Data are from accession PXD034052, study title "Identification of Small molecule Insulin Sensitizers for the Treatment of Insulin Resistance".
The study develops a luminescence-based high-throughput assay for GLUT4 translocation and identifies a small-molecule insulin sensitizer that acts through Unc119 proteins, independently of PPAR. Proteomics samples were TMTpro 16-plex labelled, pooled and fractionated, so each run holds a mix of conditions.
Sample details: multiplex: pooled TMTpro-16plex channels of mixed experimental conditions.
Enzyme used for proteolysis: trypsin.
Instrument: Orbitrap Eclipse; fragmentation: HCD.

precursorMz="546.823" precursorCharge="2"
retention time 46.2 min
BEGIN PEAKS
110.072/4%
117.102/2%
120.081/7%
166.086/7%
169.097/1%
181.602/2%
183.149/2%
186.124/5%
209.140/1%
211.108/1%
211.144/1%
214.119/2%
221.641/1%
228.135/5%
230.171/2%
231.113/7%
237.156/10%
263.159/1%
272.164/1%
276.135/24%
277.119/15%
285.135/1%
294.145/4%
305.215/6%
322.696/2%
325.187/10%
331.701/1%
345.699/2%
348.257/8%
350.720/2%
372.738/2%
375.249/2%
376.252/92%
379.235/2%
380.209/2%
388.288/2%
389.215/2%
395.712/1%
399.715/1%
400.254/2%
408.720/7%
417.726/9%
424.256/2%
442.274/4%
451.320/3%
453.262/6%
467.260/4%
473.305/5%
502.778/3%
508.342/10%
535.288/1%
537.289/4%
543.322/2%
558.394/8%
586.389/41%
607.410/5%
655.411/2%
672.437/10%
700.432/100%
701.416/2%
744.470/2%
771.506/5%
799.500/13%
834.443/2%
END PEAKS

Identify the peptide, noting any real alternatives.
#1 (tmtpro)-APLNVQF (confidence 99%)

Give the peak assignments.
ion	m/z
y1	166.086
y2	294.145
b1	376.252
b2	473.305
b3	586.389
b4	700.432
b5	799.500
y2-H2O	276.135
y2-NH3	277.119
a1	348.257
a3	558.394
a4	672.437
a5	771.506
internal PL-CO	183.149
internal NV-CO	186.124
internal PL	211.144
internal NV	214.119
internal LN	228.135
internal PLN	325.187
internal PLNV	424.256
immonium F	120.081
cleaved tag	305.215

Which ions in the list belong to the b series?
b1, b2, b3, b4 and b5.